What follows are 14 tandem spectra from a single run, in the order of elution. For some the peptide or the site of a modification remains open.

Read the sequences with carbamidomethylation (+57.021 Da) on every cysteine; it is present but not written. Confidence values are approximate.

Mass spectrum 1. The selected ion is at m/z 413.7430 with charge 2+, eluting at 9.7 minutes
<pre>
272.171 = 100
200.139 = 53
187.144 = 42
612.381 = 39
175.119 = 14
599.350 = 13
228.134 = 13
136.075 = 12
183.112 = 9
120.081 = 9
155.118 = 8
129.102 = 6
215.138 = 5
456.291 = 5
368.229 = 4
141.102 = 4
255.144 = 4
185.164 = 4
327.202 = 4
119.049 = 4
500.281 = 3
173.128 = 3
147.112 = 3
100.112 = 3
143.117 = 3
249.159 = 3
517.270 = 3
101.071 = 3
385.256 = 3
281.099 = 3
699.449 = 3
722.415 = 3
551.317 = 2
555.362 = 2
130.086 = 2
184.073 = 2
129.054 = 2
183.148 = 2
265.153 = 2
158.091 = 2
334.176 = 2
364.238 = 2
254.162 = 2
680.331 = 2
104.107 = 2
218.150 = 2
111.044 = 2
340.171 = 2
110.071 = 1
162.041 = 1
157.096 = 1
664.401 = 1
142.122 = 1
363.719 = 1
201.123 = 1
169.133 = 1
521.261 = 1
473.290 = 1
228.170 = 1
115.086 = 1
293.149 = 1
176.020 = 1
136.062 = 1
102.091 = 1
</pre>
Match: unidentified

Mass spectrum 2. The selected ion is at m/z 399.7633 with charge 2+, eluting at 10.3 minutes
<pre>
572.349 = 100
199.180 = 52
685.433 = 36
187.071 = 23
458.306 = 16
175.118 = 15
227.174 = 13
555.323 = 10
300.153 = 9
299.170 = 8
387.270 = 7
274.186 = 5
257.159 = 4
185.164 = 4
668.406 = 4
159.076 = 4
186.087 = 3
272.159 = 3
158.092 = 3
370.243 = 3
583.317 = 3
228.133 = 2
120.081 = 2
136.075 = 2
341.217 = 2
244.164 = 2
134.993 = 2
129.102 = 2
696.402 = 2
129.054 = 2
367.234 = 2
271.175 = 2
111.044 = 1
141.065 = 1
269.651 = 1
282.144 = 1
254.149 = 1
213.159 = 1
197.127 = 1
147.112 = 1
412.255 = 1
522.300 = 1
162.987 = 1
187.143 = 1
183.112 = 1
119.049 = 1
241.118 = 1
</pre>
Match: ILNALVR (95%)
Explained intensity: 80%
Cleavages seen: 6 of 6
Order not shown by the fragments: none
Labelled peaks: 175.118 [y1] | 274.186 [y2] | 387.270 [y3] | 458.306 [y4] | 572.349 [y5] | 685.433 [y6] | 227.174 [b2] | 341.217 [b3] | 412.255 [b4] | 158.092 [y1-NH3] | 257.159 [y2-NH3] | 370.243 [y3-NH3] | 555.323 [y5-NH3] | 668.406 [y6-NH3] | 199.180 [a2] | 185.164 [int(LV-CO)] | 186.087 [int(NA)] | 213.159 [int(LV)] | 228.133 [int(LN)] | 299.170 [int(LNA)]

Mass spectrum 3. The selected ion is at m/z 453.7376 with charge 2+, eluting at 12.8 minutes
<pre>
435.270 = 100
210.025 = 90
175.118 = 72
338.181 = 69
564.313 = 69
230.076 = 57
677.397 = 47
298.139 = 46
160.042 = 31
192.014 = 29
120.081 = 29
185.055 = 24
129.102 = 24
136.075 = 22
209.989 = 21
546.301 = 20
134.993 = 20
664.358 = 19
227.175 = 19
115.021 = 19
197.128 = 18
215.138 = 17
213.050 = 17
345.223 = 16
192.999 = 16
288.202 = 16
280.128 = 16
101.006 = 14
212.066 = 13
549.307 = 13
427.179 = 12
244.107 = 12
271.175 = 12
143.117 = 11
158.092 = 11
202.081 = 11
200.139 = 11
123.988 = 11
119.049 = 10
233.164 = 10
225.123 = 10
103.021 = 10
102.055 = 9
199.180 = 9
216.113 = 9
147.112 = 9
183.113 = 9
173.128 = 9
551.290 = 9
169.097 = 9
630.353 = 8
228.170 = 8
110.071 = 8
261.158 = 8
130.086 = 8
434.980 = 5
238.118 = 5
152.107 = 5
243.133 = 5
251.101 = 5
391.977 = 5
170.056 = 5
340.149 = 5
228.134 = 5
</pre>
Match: DNLEFIR (90%)
Explained intensity: 38%
Cleavages seen: 5 of 6
From protein: GDP-Man:Man(3)GlcNAc(2)-PP-Dol alpha-1,2-mannosyltransferase (alg11, Q54DM9)
Order not shown by the fragments: D1-N2
Labelled peaks: 175.118 [y1] | 288.202 [y2] | 435.270 [y3] | 564.313 [y4] | 677.397 [y5] | 230.076 [b2] | 158.092 [y1-NH3] | 271.175 [y2-NH3] | 546.301 [y4-H2O] | 212.066 [b2-H2O] | 213.050 [b2-NH3] | 202.081 [a2] | 102.055 [E immonium] | 120.081 [F immonium]

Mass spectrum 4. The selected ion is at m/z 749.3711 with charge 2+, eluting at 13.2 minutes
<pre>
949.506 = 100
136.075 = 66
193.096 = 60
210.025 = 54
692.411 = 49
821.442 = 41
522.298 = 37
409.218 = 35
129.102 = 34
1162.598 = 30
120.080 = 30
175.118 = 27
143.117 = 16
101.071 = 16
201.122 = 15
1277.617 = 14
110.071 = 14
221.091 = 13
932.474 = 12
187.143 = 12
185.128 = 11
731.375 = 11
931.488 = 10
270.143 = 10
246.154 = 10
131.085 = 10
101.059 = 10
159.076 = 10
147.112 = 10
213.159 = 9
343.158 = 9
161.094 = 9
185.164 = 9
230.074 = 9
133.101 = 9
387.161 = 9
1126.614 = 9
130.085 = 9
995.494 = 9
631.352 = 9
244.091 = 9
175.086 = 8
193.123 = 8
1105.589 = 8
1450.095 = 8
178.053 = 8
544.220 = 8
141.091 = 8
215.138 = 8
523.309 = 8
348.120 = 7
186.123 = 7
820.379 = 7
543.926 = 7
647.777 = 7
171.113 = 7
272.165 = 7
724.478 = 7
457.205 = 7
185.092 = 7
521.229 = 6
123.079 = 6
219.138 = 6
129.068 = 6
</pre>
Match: GYDGGVQEGIIYAR (99%)
Explained intensity: 54%
Cleavages seen: 10 of 13
From protein: Uncharacterized protein (DDB_G0292568, Q54D27)
Order not shown by the fragments: G1-Y2, G5-V6, G9-I10
Labelled peaks: 175.118 [y1] | 246.154 [y2] | 409.218 [y3] | 522.298 [y4] | 692.411 [y6] | 821.442 [y7] | 949.506 [y8] | 1105.589 [y10] | 1162.598 [y11] | 1277.617 [y12] | 221.091 [b2] | 931.488 [y8-H2O] | 932.474 [y8-NH3] | 193.096 [a2] | 143.117 [int(GI-CO)] | 171.113 [int(GI)] | 230.074 [int(DGG)] | 101.071 [Q immonium] | 136.075 [Y immonium]

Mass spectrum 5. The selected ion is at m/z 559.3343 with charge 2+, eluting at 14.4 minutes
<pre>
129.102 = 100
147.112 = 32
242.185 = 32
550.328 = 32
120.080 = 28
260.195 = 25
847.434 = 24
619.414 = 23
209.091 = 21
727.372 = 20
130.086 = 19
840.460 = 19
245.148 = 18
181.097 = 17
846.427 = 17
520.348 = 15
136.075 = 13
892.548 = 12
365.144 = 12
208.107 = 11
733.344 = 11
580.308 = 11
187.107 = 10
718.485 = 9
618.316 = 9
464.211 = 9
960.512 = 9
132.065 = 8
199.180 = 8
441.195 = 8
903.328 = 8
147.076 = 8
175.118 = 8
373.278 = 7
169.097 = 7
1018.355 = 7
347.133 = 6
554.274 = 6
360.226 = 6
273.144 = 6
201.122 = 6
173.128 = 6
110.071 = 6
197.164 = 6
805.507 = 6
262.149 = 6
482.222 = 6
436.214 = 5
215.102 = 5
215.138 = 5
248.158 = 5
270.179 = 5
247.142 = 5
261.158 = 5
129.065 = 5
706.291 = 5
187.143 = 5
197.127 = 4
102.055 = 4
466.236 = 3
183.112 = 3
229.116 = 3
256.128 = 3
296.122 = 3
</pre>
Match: QPSSVVFIIK (99%)
Explained intensity: 57%
Cleavages seen: 8 of 9
From protein: phosphoenolpyruvate carboxykinase (ATP) (DDB_G0290857, Q54FH4)
Order not shown by the fragments: Q1-P2
Labelled peaks: 147.112 [y1] | 260.195 [y2] | 373.278 [y3] | 520.348 [y4] | 619.414 [y5] | 718.485 [y6] | 805.507 [y7] | 892.548 [y8] | 129.102 [y1-H2O] | 130.086 [y1-NH3] | 242.185 [y2-H2O] | 208.107 [b2-H2O] | 209.091 [b2-NH3] | 296.122 [b3-NH3] | 482.222 [b5-NH3] | 580.308 [b6-H2O] | 727.372 [b7-H2O] | 840.460 [b8-H2O] | 550.328 [precursor-H2O 2+] | 360.226 [int(VFI)] | 120.080 [F immonium]

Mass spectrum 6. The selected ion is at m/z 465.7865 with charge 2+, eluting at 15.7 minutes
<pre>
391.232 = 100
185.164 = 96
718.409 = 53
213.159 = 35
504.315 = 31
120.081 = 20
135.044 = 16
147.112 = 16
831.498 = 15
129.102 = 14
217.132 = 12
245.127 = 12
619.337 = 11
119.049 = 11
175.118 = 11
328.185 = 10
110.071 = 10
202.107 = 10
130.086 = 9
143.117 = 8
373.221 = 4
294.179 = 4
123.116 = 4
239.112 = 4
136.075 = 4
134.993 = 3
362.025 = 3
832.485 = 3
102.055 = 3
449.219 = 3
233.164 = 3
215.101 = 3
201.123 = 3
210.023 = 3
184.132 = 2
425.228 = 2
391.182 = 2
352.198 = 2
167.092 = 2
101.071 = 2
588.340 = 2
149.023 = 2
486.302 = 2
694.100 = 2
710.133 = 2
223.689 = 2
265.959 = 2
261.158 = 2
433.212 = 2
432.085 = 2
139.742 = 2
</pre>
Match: VLVDIPFK (99%)
Explained intensity: 77%
Cleavages seen: 7 of 7
From protein: Squalene monooxygenase (sqle, Q54BK7)
Order not shown by the fragments: none
Labelled peaks: 147.112 [y1] | 294.179 [y2] | 391.232 [y3] | 504.315 [y4] | 619.337 [y5] | 718.409 [y6] | 831.498 [y7] | 213.159 [b2] | 129.102 [y1-H2O] | 130.086 [y1-NH3] | 373.221 [y3-H2O] | 486.302 [y4-H2O] | 185.164 [a2] | 215.101 [int(VD)] | 217.132 [int(PF-CO)] | 245.127 [int(PF)] | 328.185 [int(LVD)] | 120.081 [F immonium]

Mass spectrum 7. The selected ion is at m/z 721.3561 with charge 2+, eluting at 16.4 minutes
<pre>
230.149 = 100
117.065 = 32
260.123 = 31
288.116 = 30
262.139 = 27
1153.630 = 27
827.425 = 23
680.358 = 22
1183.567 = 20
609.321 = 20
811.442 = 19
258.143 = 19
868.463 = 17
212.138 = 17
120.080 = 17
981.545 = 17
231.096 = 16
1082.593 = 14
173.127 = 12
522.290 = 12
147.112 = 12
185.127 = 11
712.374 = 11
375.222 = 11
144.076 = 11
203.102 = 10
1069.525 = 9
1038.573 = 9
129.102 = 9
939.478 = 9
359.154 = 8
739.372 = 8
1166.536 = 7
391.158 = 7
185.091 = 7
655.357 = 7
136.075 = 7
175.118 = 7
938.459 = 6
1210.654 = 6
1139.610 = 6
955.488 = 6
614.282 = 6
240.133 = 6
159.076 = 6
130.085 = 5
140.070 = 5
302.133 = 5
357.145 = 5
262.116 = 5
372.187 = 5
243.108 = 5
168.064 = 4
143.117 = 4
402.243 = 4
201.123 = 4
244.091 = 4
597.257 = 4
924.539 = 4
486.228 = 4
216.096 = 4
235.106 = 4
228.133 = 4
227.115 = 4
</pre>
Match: not identified

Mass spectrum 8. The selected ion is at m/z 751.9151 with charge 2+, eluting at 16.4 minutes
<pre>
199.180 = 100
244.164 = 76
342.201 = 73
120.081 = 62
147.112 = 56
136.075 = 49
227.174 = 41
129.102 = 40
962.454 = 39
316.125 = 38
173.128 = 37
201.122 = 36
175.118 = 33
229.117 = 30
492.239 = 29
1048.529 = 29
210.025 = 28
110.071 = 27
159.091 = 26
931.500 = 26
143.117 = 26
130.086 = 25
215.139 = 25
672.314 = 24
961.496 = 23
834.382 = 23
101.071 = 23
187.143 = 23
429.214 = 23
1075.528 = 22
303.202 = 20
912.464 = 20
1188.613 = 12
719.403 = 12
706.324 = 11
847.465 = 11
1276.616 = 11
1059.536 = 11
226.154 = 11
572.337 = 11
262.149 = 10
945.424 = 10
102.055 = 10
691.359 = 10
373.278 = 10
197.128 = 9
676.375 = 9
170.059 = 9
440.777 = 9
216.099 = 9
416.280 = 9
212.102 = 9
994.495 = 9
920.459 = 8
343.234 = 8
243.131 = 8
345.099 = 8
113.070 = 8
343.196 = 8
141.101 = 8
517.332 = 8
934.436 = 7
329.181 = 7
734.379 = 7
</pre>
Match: ILDLSNGAFTQVPK (99%)
Explained intensity: 42%
Cleavages seen: 10 of 13
From protein: Filamin/ABP280 repeat-containing protein (DDB_G0289585, Q54HA8)
Order not shown by the fragments: G7-A8, T10-Q11
Labelled peaks: 147.112 [y1] | 244.164 [y2] | 343.234 [y3] | 572.337 [y5] | 719.403 [y6] | 847.465 [y8] | 961.496 [y9] | 1048.529 [y10] | 227.174 [b2] | 342.201 [b3] | 129.102 [y1-H2O] | 130.086 [y1-NH3] | 226.154 [y2-H2O] | 199.180 [a2] | 329.181 [int(TQV)] | 101.071 [Q immonium] | 120.081 [F immonium]

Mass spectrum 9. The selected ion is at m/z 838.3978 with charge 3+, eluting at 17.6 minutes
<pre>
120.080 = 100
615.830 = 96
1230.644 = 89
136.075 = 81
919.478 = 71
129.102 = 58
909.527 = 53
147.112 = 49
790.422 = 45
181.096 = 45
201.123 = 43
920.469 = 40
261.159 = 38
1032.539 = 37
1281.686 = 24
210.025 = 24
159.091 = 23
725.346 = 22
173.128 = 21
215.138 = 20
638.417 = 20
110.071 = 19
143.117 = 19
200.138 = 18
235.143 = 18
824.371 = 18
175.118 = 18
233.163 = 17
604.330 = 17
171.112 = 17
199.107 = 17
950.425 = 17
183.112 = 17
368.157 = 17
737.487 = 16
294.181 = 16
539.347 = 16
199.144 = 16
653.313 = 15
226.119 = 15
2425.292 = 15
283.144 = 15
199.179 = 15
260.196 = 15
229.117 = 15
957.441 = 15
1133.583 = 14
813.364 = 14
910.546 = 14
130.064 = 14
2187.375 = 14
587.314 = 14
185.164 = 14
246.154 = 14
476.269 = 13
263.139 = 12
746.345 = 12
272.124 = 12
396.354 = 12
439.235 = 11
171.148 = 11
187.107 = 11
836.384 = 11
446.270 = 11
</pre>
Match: no confident match

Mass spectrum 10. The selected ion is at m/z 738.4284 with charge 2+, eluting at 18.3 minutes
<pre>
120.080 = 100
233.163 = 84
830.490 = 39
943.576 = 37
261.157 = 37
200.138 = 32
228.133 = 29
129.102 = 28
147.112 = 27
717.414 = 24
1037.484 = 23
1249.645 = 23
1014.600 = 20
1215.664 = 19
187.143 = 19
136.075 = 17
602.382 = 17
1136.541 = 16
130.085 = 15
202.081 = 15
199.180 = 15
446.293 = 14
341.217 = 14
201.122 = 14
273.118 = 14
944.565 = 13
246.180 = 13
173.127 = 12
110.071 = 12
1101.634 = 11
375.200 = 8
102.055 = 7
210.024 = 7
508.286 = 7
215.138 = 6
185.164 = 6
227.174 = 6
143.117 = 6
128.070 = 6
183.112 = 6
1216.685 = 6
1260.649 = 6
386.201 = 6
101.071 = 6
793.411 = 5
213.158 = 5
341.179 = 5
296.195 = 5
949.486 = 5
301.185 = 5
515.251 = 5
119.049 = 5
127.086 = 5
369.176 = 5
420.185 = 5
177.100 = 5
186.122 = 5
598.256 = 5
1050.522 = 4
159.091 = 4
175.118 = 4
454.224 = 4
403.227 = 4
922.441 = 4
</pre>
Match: FLNSALLDGVTVVK (99%)
Explained intensity: 67%
Cleavages seen: 10 of 13
From protein: EGF-like domain-containing protein (DDB_G0289949, Q54GR7)
Order not shown by the fragments: F1-L2, G9-V10, T11-V12
Labelled peaks: 147.112 [y1] | 246.180 [y2] | 446.293 [y4] | 602.382 [y6] | 717.414 [y7] | 830.490 [y8] | 943.576 [y9] | 1014.600 [y10] | 1101.634 [y11] | 261.157 [b2] | 375.200 [b3] | 129.102 [y1-H2O] | 130.085 [y1-NH3] | 515.251 [b5-H2O] | 233.163 [a2] | 173.127 [int(VT-CO)] | 183.112 [int(VT-H2O)] | 199.180 [int(LL-CO)] | 200.138 [int(LN-CO)] | 201.122 [int(VT)] | 202.081 [int(NS)] | 227.174 [int(LL)] | 228.133 [int(LN)] | 273.118 [int(NSA)] | 386.201 [int(LNSA)] | 120.080 [F immonium]

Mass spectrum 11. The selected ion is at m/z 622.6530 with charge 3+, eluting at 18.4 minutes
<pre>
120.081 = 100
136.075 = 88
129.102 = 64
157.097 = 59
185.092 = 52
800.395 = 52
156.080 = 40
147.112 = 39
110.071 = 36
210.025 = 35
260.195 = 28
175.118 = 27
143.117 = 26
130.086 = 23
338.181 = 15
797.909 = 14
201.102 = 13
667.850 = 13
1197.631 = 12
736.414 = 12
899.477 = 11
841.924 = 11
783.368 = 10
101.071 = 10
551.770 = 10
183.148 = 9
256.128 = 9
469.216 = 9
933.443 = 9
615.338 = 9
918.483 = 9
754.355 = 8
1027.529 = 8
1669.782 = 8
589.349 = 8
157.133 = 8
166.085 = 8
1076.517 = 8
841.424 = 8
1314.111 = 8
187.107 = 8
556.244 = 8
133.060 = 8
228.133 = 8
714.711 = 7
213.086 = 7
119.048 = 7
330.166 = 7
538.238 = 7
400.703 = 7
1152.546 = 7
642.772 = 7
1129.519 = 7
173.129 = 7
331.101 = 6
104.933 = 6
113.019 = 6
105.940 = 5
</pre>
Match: SPSPYHAVQYFSEILK (99%)
Explained intensity: 58%
Cleavages seen: 10 of 15
From protein: Aspartyl aminopeptidase (dnpep, Q54M70)
Order not shown by the fragments: S1-P2, P4-Y5, A7-V8, S12-I14
Labelled peaks: 147.112 [y1] | 260.195 [y2] | 589.349 [y5] | 736.414 [y6] | 899.477 [y7] | 1027.529 [y8] | 1197.631 [y10] | 667.850 [y11 2+] | 797.909 [y13 2+] | 841.424 [y14 2+] | 185.092 [b2] | 129.102 [y1-H2O] | 130.086 [y1-NH3] | 157.097 [a2] | 228.133 [int(VQ)] | 469.216 [int(PYHA)] | 101.071 [Q immonium] | 110.071 [H immonium] | 120.081 [F immonium] | 136.075 [Y immonium] | 841.924 [y14 2+ 13C]

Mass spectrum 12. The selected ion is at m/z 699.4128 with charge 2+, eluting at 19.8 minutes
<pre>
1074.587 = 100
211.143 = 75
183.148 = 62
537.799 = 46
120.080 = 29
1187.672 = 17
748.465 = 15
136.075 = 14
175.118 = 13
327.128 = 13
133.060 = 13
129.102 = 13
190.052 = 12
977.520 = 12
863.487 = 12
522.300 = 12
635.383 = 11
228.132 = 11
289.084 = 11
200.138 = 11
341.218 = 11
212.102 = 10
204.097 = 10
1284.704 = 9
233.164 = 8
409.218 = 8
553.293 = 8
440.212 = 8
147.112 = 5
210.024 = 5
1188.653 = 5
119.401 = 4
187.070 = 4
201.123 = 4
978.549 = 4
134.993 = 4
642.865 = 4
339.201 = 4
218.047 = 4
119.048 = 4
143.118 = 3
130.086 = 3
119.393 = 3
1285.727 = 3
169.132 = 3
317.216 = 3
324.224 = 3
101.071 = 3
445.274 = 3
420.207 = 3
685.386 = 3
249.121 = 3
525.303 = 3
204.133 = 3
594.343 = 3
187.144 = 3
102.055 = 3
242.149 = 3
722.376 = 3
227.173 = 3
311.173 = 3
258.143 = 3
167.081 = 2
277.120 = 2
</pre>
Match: IPLPNDLLLYAR (98%)
Explained intensity: 63%
Cleavages seen: 9 of 11
From protein: SET domain-containing protein (DDB_G0268558, Q55FP6)
Order not shown by the fragments: P4-N5, Y10-A11
Labelled peaks: 175.118 [y1] | 409.218 [y3] | 522.300 [y4] | 635.383 [y5] | 748.465 [y6] | 863.487 [y7] | 1074.587 [y9] | 537.799 [y9 2+] | 1187.672 [y10] | 594.343 [y10 2+] | 642.865 [y11 2+] | 211.143 [b2] | 324.224 [b3] | 183.148 [a2] | 212.102 [int(PN)] | 227.173 [int(LL)] | 327.128 [int(PND)] | 440.212 [int(LPND)] | 553.293 [int(PNDLL)] | 136.075 [Y immonium]

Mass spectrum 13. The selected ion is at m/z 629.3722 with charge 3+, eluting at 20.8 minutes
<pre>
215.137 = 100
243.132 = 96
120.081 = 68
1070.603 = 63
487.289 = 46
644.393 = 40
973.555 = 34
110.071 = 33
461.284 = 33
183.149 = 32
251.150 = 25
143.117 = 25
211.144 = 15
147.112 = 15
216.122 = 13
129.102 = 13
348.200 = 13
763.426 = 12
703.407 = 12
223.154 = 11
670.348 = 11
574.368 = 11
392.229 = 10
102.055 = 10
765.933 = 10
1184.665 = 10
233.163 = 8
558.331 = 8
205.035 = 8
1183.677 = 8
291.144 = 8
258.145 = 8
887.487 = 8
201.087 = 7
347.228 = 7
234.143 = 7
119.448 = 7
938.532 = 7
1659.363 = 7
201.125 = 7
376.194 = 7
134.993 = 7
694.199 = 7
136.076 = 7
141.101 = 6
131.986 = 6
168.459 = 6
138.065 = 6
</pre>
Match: IELPLHLPTLDPTVLSK (98%)
Explained intensity: 68%
Cleavages seen: 9 of 16
From protein: Uncharacterized protein (DDB_G0282713, Q54S17)
Order not shown by the fragments: I1-E2, P4-H6, T9-D11, P12-V14
Labelled peaks: 147.112 [y1] | 234.143 [y2] | 347.228 [y3] | 644.393 [y6] | 973.555 [y9] | 487.289 [y9 2+] | 1070.603 [y10] | 1183.677 [y11] | 765.933 [y14 2+] | 243.132 [b2] | 703.407 [b6] | 129.102 [y1-H2O] | 215.137 [a2] | 183.149 [int(LP-CO)] | 211.144 [int(LP)] | 223.154 [int(LH-CO)] | 251.150 [int(LH)] | 348.200 [int(PLH)] | 461.284 [int(LPLH)] | 102.055 [E immonium] | 110.071 [H immonium]

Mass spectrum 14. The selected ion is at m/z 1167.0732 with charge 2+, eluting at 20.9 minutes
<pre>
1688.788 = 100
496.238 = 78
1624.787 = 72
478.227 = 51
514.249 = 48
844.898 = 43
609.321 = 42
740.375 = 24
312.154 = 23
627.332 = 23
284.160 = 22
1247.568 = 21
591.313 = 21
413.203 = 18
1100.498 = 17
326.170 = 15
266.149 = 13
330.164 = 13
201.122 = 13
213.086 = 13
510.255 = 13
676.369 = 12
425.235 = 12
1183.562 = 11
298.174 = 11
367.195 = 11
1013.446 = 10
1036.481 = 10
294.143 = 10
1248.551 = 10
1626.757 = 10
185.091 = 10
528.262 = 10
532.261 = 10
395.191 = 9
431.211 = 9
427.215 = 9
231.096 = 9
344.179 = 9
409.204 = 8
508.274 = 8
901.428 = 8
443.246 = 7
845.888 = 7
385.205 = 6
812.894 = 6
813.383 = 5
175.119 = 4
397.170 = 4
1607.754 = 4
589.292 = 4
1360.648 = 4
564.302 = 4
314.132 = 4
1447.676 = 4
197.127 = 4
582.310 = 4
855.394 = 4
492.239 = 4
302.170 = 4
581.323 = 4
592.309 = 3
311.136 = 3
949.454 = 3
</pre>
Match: ETVTTIPGSSIFSSADSFAM(ox)IR (99%)
Explained intensity: 52%
Cleavages seen: 12 of 21
From protein: Probable succinyl-CoA:3-ketoacid coenzyme A transferase, mitochondrial (oxct1, Q54JD9)
Order not shown by the fragments: E1-T2, P7-S9, S13-A15, S17-I21
Labelled peaks: 175.119 [y1] | 740.375 [y6] | 855.394 [y7] | 1100.498 [y10] | 1247.568 [y11] | 1360.648 [y12] | 1447.676 [y13] | 1688.788 [y16] | 844.898 [y16 2+] | 901.428 [y17 2+] | 231.096 [b2] | 330.164 [b3] | 431.211 [b4] | 532.261 [b5] | 676.369 [y6-CH4SO] | 1183.562 [y11-CH4SO] | 1624.787 [y16-CH4SO] | 812.894 [y16-CH4SO 2+] | 213.086 [b2-H2O] | 312.154 [b3-H2O] | 413.203 [b4-H2O] | 514.249 [b5-H2O] | 627.332 [b6-H2O] | 302.170 [a3] | 201.122 [int(TV)] | 589.292 [int(PGSSIF)]

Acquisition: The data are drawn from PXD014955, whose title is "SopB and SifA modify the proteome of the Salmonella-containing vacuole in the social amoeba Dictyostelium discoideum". Organisms in this study: Dictyostelium discoideum and Salmonella enterica subsp. enterica serovar Typhimurium str. 14028S. Conditions of this sample: fraction: gel slice 5. Protease: trypsin. Spectra were recorded on Q Exactive using HCD fragmentation.